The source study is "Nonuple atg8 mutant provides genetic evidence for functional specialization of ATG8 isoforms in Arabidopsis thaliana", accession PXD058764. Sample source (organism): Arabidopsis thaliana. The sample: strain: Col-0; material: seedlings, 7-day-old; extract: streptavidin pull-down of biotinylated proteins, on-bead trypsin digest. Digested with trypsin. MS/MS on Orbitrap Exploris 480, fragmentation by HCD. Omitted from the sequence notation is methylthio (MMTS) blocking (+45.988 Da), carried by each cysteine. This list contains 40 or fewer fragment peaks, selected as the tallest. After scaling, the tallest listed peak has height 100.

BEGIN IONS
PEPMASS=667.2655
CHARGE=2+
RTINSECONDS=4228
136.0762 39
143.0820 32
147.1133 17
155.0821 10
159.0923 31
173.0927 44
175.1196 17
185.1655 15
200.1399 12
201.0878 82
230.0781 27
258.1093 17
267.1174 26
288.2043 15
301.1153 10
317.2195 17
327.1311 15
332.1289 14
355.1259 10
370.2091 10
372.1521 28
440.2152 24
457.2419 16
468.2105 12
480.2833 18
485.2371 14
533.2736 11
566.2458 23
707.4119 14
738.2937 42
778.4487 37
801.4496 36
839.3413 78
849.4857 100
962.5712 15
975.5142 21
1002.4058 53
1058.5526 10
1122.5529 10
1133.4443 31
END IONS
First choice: AEMYTGDEICR - 99%
Modified residues: only the fixed ones; Elemental formula: C53H84N14O20S3; Theoretical neutral mass: 1332.5148 Da; Mass error: +1.2 ppm; Share of listed intensity explained: 40%; Backbone bonds with an ion: 6 of 10; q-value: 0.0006; Observed mass: 1332.516 Da; Order not fixed by the main ion series: A1-E2, G6-D7, E8-C10
Assignments: 136.0762 immonium Y; 173.0927 a2; 175.1196 y1; 201.0878 b2; 332.1289 b3; 566.2458 y4; 738.2937 y6; 839.3413 y7; 1002.4058 y8; 1133.4443 y9